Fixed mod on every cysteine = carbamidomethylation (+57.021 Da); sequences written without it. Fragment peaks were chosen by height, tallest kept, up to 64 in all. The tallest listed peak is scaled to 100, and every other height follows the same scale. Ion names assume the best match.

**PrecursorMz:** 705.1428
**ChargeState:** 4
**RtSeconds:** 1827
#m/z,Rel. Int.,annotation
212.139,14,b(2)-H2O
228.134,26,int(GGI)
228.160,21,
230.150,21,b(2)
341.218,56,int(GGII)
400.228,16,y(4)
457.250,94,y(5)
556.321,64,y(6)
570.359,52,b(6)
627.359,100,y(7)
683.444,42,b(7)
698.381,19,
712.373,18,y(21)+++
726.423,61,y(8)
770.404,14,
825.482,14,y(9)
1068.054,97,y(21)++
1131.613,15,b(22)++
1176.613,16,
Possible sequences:
1) TKGGIIIPDTAKEKPQEGEVVAVGPGAR 0.90
Mods: none
Calculated monoisotopic mass: 2816.5396 Da
Precursor error: +0.9 ppm
Share of listed intensity explained: 91%
Bond coverage: 9 of 27
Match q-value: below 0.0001
Source protein: Co-chaperonin GroES (groES, B8H164)
Neutral mass: 2816.542 Da

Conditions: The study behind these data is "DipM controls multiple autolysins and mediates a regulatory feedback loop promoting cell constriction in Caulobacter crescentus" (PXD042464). The origin of the sample is Caulobacter vibrioides. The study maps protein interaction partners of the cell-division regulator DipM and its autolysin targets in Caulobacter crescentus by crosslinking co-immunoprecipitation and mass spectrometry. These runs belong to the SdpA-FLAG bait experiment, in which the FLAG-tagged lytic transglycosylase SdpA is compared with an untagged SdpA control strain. The sample: strain: NA1000 derivative; material: cells; extract: anti-FLAG co-immunoprecipitation after formaldehyde crosslinking. Proteolysis was carried out with trypsin. Fragmentation was carried out by HCD, with Q Exactive Plus as the instrument.